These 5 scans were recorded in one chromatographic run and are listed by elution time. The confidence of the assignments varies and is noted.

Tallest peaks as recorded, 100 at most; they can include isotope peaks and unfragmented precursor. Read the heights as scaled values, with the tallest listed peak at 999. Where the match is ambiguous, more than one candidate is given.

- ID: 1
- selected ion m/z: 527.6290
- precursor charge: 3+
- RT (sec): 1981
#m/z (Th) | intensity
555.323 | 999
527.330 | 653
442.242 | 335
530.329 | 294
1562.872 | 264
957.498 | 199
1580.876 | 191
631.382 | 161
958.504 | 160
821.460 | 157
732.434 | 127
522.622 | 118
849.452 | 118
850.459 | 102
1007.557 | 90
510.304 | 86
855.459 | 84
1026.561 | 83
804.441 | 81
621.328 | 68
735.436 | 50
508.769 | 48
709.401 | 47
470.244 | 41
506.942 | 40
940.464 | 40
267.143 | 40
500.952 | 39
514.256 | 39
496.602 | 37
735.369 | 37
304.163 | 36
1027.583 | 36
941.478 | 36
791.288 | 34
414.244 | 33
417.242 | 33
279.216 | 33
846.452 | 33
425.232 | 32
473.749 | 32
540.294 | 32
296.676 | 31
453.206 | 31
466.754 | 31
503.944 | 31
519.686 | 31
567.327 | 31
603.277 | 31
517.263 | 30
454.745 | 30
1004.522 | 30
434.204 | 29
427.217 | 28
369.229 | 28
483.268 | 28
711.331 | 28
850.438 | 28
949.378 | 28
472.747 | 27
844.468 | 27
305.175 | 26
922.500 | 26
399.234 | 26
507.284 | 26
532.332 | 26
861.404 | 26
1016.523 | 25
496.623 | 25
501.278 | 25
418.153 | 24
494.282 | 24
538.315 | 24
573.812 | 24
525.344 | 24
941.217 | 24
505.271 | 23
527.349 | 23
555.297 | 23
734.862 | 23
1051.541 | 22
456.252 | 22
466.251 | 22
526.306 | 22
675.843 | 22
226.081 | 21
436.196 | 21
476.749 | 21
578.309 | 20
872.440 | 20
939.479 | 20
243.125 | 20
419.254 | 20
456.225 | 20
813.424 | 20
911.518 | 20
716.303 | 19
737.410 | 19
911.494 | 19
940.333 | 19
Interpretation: RVEGLPT[-18.0106]NTTLLER (prob. 90%)
Elemental formula: C68H117N21O22
Precursor error: -1.9 ppm
Share of listed intensity explained: 54%
Precursor neutral mass: 1579.865 Da
Fragment matches: y(2)+ 304.16 | y(3)+ 417.24 | y(4)+ 530.33 | y(5)+ 631.38 | y(6)+ 732.43 | y(7)+ 846.45 | y(9)+ 1026.56 | b(4)+ 442.24 | b(5)+ 555.32 | b(8)+ 849.45 | b(8)++ 425.23 | b(10)+ 1051.54 | y(3)-H2O+ 399.23 | y(8)-H2O+ 911.49 | y(8)-H2O++ 456.25 | y(9)-NH3++ 505.27 | b(9)-H2O++ 466.75 | b(11)-H2O++ 573.81 | a(4)+ 414.24 | a(5)+ 527.33 | a(8)+ 821.46 | p+ 1580.88 | b(8)+ M+1 850.46

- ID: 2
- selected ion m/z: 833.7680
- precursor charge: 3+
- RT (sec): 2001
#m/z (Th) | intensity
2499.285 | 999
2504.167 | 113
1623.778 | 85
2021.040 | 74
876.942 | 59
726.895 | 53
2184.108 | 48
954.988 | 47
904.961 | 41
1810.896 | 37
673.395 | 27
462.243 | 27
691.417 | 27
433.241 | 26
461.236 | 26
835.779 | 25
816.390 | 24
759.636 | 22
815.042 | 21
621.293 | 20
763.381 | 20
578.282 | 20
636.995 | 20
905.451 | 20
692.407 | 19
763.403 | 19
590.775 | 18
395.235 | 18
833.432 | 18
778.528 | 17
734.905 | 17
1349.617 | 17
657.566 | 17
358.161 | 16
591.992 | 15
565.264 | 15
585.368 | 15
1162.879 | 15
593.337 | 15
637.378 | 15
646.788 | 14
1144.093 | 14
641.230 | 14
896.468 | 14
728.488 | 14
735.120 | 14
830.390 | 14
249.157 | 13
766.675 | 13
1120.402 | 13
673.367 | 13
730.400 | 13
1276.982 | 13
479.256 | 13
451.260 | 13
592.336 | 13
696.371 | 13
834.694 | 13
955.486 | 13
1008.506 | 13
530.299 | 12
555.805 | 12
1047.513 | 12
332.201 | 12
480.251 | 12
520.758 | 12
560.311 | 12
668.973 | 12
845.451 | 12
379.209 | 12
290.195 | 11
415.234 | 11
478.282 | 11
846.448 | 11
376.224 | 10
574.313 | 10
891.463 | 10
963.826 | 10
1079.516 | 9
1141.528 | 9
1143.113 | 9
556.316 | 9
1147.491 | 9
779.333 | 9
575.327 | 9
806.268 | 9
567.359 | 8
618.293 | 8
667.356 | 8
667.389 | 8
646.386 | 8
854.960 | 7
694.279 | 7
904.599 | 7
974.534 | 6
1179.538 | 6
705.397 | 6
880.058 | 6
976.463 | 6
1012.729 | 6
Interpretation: TLTYLVGKPGLDGHSN[+0.9840]GAEQIATR (prob. 75%)
Precursor neutral mass: 2498.282 Da
Fragment matches: y(8)+ 845.45 | y(10)+ 1047.51 | y(12)++ 621.29 | y(16)+ 1623.78 | y(18)++ 904.96 | y(20)+ 2021.04 | y(21)+ 2184.11 | b(4)+ 479.26 | b(5)+ 592.34 | b(6)+ 691.42 | b(14)++ 726.90 | b(4)-H2O+ 461.24 | b(5)-H2O+ 574.31 | b(6)-H2O+ 673.40 | b(7)-H2O+ 730.40 | b(9)-H2O++ 478.28 | a(4)+ 451.26 | p+ 2499.29 | y(8)+ M+1 846.45

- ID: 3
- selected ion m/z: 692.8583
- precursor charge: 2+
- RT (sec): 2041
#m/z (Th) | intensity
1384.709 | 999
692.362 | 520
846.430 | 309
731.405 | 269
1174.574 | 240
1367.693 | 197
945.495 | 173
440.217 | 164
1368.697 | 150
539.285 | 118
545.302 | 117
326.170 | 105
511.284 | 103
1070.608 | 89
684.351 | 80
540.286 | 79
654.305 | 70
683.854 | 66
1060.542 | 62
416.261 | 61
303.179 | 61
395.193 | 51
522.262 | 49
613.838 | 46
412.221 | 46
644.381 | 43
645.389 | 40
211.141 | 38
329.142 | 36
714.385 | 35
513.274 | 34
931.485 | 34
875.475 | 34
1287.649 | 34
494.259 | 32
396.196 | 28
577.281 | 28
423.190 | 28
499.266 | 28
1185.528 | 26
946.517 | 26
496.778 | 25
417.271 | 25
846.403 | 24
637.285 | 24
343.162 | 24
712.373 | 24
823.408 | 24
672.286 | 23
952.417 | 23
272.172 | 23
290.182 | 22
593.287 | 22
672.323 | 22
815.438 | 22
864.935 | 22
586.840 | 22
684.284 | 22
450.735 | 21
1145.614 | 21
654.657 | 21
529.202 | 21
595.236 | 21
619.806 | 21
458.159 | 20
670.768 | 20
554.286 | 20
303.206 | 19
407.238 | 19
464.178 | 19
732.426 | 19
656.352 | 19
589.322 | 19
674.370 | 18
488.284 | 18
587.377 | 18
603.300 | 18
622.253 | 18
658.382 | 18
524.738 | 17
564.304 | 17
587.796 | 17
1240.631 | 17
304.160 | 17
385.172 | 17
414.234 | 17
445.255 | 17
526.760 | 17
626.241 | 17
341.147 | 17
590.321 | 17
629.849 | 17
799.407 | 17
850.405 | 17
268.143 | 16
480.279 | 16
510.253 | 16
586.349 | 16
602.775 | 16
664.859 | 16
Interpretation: PLDNVDSVELQR (prob. 99%)
Elemental formula: C58H97N17O22
Precursor error: +1.9 ppm
Share of listed intensity explained: 58%
Precursor neutral mass: 1383.702 Da
Fragment matches: y(2)+ 303.18 | y(3)+ 416.26 | y(4)+ 545.30 | y(5)+ 644.38 | y(6)+ 731.41 | y(7)+ 846.43 | y(8)+ 945.50 | y(10)+ 1174.57 | y(10)++ 587.80 | y(11)+ 1287.65 | b(2)+ 211.14 | b(3)+ 326.17 | b(4)+ 440.22 | b(5)+ 539.29 | b(6)+ 654.31 | y(6)-NH3+ 714.39 | b(4)-NH3+ 423.19 | b(5)-NH3+ 522.26 | b(6)-NH3+ 637.29 | b(9)-NH3+ 952.42 | a(4)+ 412.22 | a(5)+ 511.28 | p-H2O++ 683.85 | p-NH3++ 684.35 | p+ 1384.71 | internal DNV 329.14 | internal LDN 343.16 | b(5)+ M+1 540.29

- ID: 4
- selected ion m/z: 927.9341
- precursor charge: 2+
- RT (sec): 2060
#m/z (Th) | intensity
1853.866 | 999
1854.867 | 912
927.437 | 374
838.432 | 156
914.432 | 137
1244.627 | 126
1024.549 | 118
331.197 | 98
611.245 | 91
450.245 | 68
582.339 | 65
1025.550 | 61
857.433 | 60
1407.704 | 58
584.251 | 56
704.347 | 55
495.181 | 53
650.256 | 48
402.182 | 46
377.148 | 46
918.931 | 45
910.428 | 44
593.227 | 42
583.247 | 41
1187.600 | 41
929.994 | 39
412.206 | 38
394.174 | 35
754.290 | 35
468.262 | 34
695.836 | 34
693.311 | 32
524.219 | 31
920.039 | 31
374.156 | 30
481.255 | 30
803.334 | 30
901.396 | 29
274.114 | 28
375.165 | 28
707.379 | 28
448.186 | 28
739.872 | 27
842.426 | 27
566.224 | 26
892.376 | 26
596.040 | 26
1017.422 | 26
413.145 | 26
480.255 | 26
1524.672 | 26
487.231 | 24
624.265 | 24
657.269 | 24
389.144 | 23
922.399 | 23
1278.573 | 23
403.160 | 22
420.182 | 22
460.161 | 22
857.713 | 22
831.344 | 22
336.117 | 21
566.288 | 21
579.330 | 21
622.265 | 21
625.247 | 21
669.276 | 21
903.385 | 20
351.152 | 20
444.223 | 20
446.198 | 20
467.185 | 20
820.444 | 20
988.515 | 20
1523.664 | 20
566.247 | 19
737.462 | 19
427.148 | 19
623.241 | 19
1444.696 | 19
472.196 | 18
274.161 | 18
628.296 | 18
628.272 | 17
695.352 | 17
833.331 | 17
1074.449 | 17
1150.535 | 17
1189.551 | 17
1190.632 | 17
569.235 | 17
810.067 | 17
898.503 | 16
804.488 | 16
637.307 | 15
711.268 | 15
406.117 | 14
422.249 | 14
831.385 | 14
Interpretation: GDGFAYGYSVGAQ[+0.9840]LHPSK (prob. 95%)
Elemental formula: C84H119N21O27
Precursor error: -2.6 ppm
Share of listed intensity explained: 41%
Precursor neutral mass: 1853.854 Da
Fragment matches: y(3)+ 331.20 | y(4)+ 468.26 | y(8)+ 838.43 | y(10)+ 1024.55 | y(11)+ 1187.60 | y(12)+ 1244.63 | y(13)+ 1407.70 | y(13)++ 704.35 | y(14)++ 739.87 | b(4)+ 377.15 | b(5)+ 448.19 | b(6)+ 611.25 | b(8)+ 831.34 | b(10)+ 1017.42 | b(11)+ 1074.45 | b(15)+ 1524.67 | y(4)-H2O+ 450.25 | y(8)-H2O+ 820.44 | y(13)-H2O++ 695.35 | y(13)-NH3++ 695.84 | b(6)-H2O+ 593.23 | b(7)-H2O+ 650.26 | a(6)+ 583.25 | a(8)+ 803.33 | p-H2O++ 918.93 | p+ 1854.87 | y(10)+ M+1 1025.55

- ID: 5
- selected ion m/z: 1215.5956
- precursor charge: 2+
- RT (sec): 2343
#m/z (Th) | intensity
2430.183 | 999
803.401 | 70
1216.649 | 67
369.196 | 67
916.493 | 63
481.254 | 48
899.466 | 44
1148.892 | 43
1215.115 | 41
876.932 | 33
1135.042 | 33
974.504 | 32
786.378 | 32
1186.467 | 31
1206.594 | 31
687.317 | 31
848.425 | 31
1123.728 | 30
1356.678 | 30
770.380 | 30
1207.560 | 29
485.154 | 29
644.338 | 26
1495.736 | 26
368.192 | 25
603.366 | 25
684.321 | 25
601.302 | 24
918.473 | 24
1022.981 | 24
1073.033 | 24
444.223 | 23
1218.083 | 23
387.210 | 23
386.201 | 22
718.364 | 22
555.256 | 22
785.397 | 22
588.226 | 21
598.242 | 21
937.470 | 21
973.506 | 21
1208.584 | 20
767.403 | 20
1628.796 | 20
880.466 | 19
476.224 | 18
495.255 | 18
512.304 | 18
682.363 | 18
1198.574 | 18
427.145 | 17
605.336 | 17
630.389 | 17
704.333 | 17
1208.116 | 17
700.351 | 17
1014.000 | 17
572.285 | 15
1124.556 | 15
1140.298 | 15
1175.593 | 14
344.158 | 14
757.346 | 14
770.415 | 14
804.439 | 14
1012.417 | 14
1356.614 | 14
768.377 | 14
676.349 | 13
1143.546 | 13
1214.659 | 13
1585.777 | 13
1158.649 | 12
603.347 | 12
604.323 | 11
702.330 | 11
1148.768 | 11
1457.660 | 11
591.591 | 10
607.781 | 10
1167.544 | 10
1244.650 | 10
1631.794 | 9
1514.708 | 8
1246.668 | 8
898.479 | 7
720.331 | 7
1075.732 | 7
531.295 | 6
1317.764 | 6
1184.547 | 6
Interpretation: NATVGFNVIGTTSSYAQ[+0.9840]DTNQLK (prob. 65%); NATVGFNVIGTTSSYAQDTN[+0.9840]QLK (prob. 10%); NATVGFNVIGTTSSYAQDTNQ[+0.9840]LK (prob. 5%)
Positional isomers that this scan does not fully resolve.
Precursor neutral mass: 2429.177 Da
Fragment matches (best match): y(5)+ 603.35 | y(6)+ 718.36 | y(12)+ 1356.61 | y(13)+ 1457.66 | y(14)+ 1514.71 | y(19)++ 1022.98 | b(4)+ 386.20 | b(7)+ 704.33 | b(8)+ 803.40 | b(9)+ 916.49 | b(10)+ 973.51 | b(12)+ 1175.59 | y(6)-H2O+ 700.35 | y(13)-H2O++ 720.33 | y(19)-H2O++ 1014.00 | b(4)-H2O+ 368.19 | b(6)-H2O+ 572.29 | b(7)-NH3+ 687.32 | b(8)-H2O+ 785.40 | b(8)-NH3+ 786.38 | b(9)-H2O+ 898.48 | b(9)-NH3+ 899.47 | b(13)-H2O+ 1244.65 | b(15)-NH3+ 1495.74 | p-H2O++ 1206.59

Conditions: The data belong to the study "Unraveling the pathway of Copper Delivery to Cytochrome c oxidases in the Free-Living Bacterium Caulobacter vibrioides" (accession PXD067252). The analysed material came from Caulobacter vibrioides NA1000. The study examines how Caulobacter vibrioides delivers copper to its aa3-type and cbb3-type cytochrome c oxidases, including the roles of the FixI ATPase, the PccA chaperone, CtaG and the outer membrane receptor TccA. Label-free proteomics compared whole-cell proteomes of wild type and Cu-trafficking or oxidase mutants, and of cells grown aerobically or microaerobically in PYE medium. The sample: strain: NA1000; material: whole cells. The protein sample was treated with trypsin for digestion. The data come from timsTOF Pro.